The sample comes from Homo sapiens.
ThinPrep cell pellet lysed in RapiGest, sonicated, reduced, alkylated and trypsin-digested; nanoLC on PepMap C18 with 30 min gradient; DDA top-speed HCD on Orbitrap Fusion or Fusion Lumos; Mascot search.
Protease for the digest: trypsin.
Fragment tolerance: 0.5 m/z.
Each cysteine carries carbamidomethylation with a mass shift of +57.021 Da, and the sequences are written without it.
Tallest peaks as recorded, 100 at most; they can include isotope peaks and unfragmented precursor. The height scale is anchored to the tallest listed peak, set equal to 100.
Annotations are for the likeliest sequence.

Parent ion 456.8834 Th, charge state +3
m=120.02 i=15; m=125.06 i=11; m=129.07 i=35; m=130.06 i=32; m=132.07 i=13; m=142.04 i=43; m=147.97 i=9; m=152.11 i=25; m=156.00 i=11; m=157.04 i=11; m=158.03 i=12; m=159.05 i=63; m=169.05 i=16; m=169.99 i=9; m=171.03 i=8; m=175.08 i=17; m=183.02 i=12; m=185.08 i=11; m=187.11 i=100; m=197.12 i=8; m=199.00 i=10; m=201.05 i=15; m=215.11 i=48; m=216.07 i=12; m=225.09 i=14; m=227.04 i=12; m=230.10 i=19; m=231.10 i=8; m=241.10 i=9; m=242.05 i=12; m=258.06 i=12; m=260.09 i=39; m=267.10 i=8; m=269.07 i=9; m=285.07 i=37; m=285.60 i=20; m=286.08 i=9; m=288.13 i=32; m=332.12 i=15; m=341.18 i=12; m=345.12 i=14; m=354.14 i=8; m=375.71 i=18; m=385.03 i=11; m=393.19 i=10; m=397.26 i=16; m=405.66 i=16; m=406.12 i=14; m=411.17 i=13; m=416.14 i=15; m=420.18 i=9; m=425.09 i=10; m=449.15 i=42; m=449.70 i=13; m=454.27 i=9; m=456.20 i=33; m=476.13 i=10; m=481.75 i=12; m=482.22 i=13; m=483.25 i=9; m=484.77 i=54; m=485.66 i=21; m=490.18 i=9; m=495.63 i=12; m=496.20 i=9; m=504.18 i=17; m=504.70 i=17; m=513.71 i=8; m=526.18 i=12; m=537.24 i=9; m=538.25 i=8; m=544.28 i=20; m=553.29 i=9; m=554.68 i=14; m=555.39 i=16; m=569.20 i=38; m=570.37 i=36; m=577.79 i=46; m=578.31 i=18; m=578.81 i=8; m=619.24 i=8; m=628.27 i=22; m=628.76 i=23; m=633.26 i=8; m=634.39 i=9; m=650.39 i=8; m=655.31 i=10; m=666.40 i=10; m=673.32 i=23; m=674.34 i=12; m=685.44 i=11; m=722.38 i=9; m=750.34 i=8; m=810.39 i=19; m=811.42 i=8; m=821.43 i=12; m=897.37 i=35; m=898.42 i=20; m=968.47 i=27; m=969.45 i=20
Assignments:
* 147.97 = y1
* 159.05 = immonium W
* 187.11 = a2
* 197.12 = b2-H2O
* 215.11 = b2
* 267.10 = y2-H2O
* 285.07 = y2
* 405.66 = y6^2+
* 416.14 = y3
* 449.15 = y7^2+
* 454.27 = b4-H2O
* 484.77 = y8^2+
* 544.28 = y4
* 577.79 = y9^2+
* 628.27 = y10^2+
* 673.32 = y5
* 674.34 = y5 M+1
* 810.39 = y6
* 811.42 = y6 M+1
* 897.37 = y7
* 898.42 = y7 M+1
* 968.47 = y8
* 969.45 = y8 M+1
Putative peptide: LTWASHEKMHE
Est. probability: 0.99
PTMs: none; Chemical formula: C60H89N17O18S; Bonds covered: 10 of 10; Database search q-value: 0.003; Precursor neutral mass: 1367.628 Da; Peptide ends: one end was not made by the enzyme